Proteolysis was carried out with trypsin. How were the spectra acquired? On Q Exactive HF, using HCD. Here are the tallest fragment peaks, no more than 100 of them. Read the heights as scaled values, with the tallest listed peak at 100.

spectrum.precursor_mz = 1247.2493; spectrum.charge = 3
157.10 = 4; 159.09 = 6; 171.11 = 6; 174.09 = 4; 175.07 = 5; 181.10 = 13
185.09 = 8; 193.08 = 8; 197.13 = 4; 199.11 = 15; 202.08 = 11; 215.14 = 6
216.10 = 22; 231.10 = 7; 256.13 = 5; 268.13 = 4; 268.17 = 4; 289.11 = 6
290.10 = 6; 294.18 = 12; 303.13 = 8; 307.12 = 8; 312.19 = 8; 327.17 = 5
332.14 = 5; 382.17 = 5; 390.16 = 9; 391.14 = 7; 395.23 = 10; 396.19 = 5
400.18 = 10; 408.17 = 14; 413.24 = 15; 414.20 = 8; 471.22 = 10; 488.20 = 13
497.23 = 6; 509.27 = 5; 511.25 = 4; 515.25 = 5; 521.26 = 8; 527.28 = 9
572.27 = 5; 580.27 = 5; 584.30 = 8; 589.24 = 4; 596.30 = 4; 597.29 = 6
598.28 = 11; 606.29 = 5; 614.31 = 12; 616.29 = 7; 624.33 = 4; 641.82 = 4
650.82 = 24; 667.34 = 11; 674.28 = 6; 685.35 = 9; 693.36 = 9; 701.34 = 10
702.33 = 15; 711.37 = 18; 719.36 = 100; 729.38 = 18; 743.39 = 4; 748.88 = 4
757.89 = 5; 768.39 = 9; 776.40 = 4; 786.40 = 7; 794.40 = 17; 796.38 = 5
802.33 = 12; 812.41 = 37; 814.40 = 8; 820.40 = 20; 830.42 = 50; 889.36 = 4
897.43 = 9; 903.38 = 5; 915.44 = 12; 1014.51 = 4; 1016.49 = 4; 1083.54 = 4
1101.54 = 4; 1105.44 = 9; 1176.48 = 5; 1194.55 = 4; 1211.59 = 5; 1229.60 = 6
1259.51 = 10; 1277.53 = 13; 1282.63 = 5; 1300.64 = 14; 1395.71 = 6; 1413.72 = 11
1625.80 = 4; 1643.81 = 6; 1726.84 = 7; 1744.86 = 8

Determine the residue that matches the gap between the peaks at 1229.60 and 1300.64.
Gap 71.04: alanine (A), residue mass 71.04.

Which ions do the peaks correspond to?
193.08 [y2 +SS]; 307.12 [y3 +N]; 408.17 [y4 +T]; 521.26 [y5 +L]; 719.36 [y7 +PT]; 820.40 [y8 +T]; 1194.55 [y12]; 185.09 [b2 +SP]; 256.13 [b3 +A]; 414.20 [b5 +GT]; 515.25 [b6 +T]; 616.29 [b7 +T]; 729.38 [b8 +L]; 830.42 [b9 +T]; 1014.51 [b11 +PS]; 1101.54 [b12 +S]; 1229.60 [b13 +Q]; 1300.64 [b14 +A]; 1413.72 [b15 +L]; 1643.81 [b17 +TE]; 1744.86 [b18 +T]; 175.07 [y2-H2O]; 289.11 [y3-H2O]; 290.10 [y3-NH3]; 390.16 [y4-H2O]; 391.14 [y4-NH3]; 701.34 [y7-H2O]; 702.33 [y7-NH3]; 396.19 [b5-H2O]; 497.23 [b6-H2O]; 598.28 [b7-H2O]; 711.37 [b8-H2O]; 812.41 [b9-H2O]; 1083.54 [b12-H2O]; 1211.59 [b13-H2O]; 1282.63 [b14-H2O]; 1395.71 [b15-H2O]; 1625.80 [b17-H2O]; 1726.84 [b18-H2O]; 157.10 [a2]; 171.11 [internal TP-CO]; 174.09 [internal NS-CO]; 181.10 [internal TP-H2O]; 197.13 [internal TL-H2O]; 199.11 [internal TP]; 202.08 [internal NS]; 215.14 [internal TL]; 216.10 [internal SQ]; 231.10 [internal TE]; 294.18 [internal LTP-H2O]; 303.13 [internal SSQ]; 312.19 [internal LTP]; 327.17 [internal PAGT]; 332.14 [internal TET]; 400.18 [internal PSSQ]; 413.24 [internal TLTP]; 471.22 [internal PSSQA]; 488.20 [internal PTSSD]; 527.28 [internal PTLTN]; 584.30 [internal PSSQAL]; 614.31 [internal PTLTNS]; 674.28 [internal PTSSDW]; 159.09 [Imm-W]

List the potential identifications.
#1 SPAGTTTLTPSSQALTETPTSSDWQSTDATPTLTNSS, 99%

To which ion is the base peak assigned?
You are looking at y7 at m/z 719.36, which corresponds to the last 7 residues (PTLTNSS), charge 1+.

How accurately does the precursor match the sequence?
Since the calculated m/z is 1247.2483, the error works out to +0.8 ppm.

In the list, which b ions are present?
b2, b3, b5, b6, b7, b8, b9, b11, b12, b13, b14, b15, b17 and b18.

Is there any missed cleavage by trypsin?
No missed sites.